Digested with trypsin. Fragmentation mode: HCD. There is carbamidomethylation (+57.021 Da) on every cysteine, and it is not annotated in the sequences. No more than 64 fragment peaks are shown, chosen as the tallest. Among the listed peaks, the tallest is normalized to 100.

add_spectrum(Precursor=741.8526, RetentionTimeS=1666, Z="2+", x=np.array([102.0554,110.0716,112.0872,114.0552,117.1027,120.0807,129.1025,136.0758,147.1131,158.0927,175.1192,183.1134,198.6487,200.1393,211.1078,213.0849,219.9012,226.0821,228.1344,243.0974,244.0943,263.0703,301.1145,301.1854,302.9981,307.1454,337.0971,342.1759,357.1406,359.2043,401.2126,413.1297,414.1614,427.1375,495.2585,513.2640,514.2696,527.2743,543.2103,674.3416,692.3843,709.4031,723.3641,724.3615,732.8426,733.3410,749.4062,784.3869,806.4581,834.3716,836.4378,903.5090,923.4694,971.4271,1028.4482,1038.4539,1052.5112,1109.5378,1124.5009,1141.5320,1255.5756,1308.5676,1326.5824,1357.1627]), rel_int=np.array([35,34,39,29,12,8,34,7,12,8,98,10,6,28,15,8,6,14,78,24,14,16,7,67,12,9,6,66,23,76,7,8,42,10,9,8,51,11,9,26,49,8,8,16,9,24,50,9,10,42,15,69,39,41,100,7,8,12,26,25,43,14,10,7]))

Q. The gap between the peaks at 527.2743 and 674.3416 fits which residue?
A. gap=147.0673; residue=phenylalanine (F); residue mass=147.0684

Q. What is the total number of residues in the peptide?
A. Length: 13 residues.

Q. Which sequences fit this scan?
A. VQNIGHCFGHSAR (prob. 90%)

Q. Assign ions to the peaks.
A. 1028.4482 (y_9), 175.1192 (y_1), 228.1344 (b_2), 342.1759 (b_3), 1255.5756 (y_11), 834.3716 (y_7), 971.4271 (y_8), 112.0872 (imm R-NH3), 110.0716 (imm H), 200.1393 (a_2), 674.3416 (y_6), 1124.5009 (y_10-NH3), 1141.5320 (y_10), 733.3410 (parent-NH3^2+), 211.1078 (b_2-NH3), 527.2743 (y_5), 732.8426 (parent-H2O^2+), 495.2585 (b_5-NH3), 158.0927 (y_1-NH3), 120.0807 (imm F)